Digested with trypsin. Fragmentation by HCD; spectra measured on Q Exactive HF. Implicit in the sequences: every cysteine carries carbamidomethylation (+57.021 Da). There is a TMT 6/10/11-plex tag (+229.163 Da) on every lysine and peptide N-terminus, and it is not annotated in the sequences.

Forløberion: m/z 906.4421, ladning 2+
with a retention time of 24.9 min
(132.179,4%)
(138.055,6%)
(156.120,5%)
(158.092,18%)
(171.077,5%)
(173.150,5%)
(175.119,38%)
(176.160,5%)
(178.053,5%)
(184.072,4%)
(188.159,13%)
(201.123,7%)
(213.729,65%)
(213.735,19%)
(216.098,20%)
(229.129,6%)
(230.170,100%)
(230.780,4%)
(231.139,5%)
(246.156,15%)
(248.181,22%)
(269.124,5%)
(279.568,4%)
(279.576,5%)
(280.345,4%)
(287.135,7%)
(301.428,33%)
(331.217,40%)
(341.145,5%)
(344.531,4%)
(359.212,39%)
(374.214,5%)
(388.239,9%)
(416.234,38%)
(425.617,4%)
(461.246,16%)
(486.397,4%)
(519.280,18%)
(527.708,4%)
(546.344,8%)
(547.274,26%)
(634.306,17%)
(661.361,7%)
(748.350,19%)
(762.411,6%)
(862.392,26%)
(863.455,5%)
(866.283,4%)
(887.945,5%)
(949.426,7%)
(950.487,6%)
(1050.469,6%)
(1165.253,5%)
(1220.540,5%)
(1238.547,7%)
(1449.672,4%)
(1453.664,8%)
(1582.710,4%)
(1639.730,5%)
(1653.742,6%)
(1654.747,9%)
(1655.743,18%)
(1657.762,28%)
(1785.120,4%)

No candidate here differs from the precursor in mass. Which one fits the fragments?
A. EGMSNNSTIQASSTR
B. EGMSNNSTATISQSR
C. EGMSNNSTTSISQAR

C - EGMSNNSTTSISQAR. Totals of matched b and y ions: 14 for A, 13 for B and 18 for C.

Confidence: confident, 99%
Fragment assignments: 175.119 -> y1 | 246.156 -> y2 | 374.214 -> y3 | 461.246 -> y4 | 661.361 -> y6 | 762.411 -> y7 | 863.455 -> y8 | 950.487 -> y9 | 1453.664 -> y14 | 359.212 -> b1 | 416.234 -> b2 | 547.274 -> b3 | 634.306 -> b4 | 748.350 -> b5 | 862.392 -> b6 | 949.426 -> b7 | 1050.469 -> b8 | 1238.547 -> b10 | 158.092 -> y1-17 | 229.129 -> y2-17 | 1220.540 -> b10-18 | 331.217 -> a1 | 388.239 -> a2 | 519.280 -> a3 | 201.123 -> internal SI | 216.098 -> internal SQ | 269.124 -> internal SQA-18 | 287.135 -> internal SQA | 230.170 -> whole tag